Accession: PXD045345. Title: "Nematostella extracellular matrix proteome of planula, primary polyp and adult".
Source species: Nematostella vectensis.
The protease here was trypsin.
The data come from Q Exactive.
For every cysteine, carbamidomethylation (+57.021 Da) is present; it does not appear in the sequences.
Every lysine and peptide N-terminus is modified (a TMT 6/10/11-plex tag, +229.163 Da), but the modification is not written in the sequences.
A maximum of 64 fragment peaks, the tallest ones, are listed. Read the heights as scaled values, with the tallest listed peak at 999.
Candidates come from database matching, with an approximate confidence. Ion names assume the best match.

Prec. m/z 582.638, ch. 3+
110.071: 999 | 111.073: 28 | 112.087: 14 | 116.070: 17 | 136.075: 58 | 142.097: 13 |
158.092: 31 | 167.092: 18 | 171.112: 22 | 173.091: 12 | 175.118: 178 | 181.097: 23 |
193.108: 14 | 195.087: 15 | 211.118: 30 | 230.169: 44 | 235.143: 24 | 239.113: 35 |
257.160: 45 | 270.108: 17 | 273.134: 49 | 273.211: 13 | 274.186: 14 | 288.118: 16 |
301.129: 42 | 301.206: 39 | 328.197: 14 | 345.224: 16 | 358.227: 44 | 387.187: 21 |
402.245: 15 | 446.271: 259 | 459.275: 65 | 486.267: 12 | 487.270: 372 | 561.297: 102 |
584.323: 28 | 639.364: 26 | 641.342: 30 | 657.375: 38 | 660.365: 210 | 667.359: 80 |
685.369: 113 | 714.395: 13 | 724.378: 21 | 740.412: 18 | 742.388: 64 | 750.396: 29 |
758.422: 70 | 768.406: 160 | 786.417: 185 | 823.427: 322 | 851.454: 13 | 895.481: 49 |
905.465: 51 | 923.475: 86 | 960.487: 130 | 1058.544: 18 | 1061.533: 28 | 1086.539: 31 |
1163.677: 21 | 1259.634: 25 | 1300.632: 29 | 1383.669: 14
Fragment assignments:
m/z 110.071: imm(H)
m/z 111.073: imm(H) isotope
m/z 112.087: imm(R-NH3)
m/z 136.075: imm(Y)
m/z 158.092: y(1)-NH3
m/z 171.112: internal-AV
m/z 173.091: internal-TA
m/z 175.118: y(1)
m/z 211.118: internal-TH-CO
m/z 230.169: whole tag
m/z 239.113: internal-TH
m/z 257.160: y(2)-NH3
m/z 270.108: internal-DTA-H2O
m/z 273.134: internal-HY-CO
m/z 273.211: a(1)
m/z 274.186: y(2)
m/z 288.118: internal-DTA
m/z 301.129: internal-HY
m/z 301.206: b(1)
m/z 328.197: y(3)-NH3
m/z 345.224: y(3)
m/z 358.227: b(2)
m/z 387.187: internal-VDTA
m/z 446.271: y(4)
m/z 459.275: a(3)
m/z 487.270: b(3)
m/z 561.297: y(5)
m/z 584.323: b(4)
m/z 657.375: a(5)
m/z 660.365: y(6)
m/z 667.359: b(5)-H2O
m/z 685.369: b(5)
m/z 758.422: a(6)
m/z 768.406: b(6)-H2O
m/z 786.417: b(6)
m/z 823.427: y(7)
m/z 895.481: a(7)
m/z 905.465: b(7)-H2O
m/z 923.475: b(7)
m/z 960.487: y(8)
m/z 1058.544: a(8)
m/z 1061.533: y(9)
m/z 1086.539: b(8)
m/z 1259.634: y(11)
m/z 1300.632: b(10)
m/z 1383.669: b(11)-H2O
What it could be:
- AGEPTTHYVDTAVR, high, 99%
Formula: C73[13C]4H121N20[15N]O25
Calculated monoisotopic mass: 1744.8947 Da
Backbone bonds with an ion: 13 of 13
Species: Nematostella vectensis
Residues the ladder does not order: none